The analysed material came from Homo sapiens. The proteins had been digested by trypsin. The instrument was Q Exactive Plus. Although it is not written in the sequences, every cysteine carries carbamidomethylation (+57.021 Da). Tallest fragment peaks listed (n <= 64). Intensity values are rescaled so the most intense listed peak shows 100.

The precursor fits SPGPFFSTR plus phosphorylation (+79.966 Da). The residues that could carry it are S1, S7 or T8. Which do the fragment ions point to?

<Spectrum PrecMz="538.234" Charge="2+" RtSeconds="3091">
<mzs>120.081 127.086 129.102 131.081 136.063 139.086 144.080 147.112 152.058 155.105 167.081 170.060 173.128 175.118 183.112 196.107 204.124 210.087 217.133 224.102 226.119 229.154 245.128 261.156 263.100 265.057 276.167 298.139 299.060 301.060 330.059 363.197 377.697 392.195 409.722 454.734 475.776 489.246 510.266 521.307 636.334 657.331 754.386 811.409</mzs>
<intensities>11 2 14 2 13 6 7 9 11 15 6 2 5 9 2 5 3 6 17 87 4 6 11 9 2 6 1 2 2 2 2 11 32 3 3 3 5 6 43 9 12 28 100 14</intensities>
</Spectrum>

The peptide is S[Phospho]PGPFFSTR, with the modification on S1. With the modification on S1 there is a fit to y6++ at 377.697, y4+ at 510.266 and y6+ at 754.386; with it on S7 there is not. There is a fit between y6++ at 377.697, y4+ at 510.266 and y6+ at 754.386 and S1, and none between y6++ at 377.697, y4+ at 510.266 and y6+ at 754.386 and T8.

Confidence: 99%
Peaks accounted for: immonium F (120.081) | b2-H3PO4+ (167.081) | y1+ (175.118) | int PF-CO (217.133) | b3-H3PO4+ (224.102) | int PF (245.128) | b2+ (265.057) | y2+ (276.167) | y3+ (363.197) | y6++ (377.697) | int PFF (392.195) | y8++ (454.734) | precursor-H3PO4++ (489.246) | y4+ (510.266) | y5+ (657.331) | y6+ (754.386) | y7+ (811.409)